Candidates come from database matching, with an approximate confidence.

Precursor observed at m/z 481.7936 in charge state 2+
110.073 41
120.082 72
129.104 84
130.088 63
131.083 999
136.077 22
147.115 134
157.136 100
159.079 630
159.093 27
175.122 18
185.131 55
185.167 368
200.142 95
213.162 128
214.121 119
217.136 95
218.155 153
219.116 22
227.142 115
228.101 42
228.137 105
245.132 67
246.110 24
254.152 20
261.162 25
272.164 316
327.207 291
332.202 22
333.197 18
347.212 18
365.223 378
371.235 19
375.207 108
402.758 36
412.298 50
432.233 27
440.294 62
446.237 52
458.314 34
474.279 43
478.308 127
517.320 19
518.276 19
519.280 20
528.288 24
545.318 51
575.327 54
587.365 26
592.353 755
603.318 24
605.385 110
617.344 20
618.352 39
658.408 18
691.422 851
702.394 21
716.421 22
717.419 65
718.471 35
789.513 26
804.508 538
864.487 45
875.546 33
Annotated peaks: 131.08: a2 | 691.42: y6 | 592.35: y5 | 159.08: b2 | 804.51: y7 | 365.22: y3 | 185.17: int LV-CO | 272.16: b3 | 327.21: int LVN | 218.16: y2 | 147.12: y1 | 213.16: int LV | 478.31: y4 | 214.12: int VN | 375.21: int NIF | 228.14: int NI | 157.14: int AL-CO | 200.14: y2-H2O | 129.10: y1-H2O | 120.08: immonium F | 130.09: y1-NH3 | 440.29: int LVNI | 185.13: int AL | 575.33: y5-NH3 | 474.28: int VNIF | 402.76: y7^2 | 875.55: y8 | 261.16: int IF | 219.12: int FA | 332.20: int IFA | 254.15: b3-H2O | 371.24: b4 | 347.21: y3-H2O
Sequences that fit:
1. SALVNIFAK	very high
Mods: none | Chemical formula: C45H75N11O12 | Calculated monoisotopic mass: 961.5597 Da | Precursor error: +13.5 ppm | Cleavages seen: 8 of 8 | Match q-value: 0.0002 | Neutral mass: 961.573 Da | Order taken from the database: none

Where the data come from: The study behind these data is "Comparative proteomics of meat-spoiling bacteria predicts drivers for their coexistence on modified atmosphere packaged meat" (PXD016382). Experimental condition: material: bacterial cells; medium: meat simulation medium; time: exponential growth phase. The proteins underwent trypsin digestion. Acquired on Q Exactive HF-X with HCD.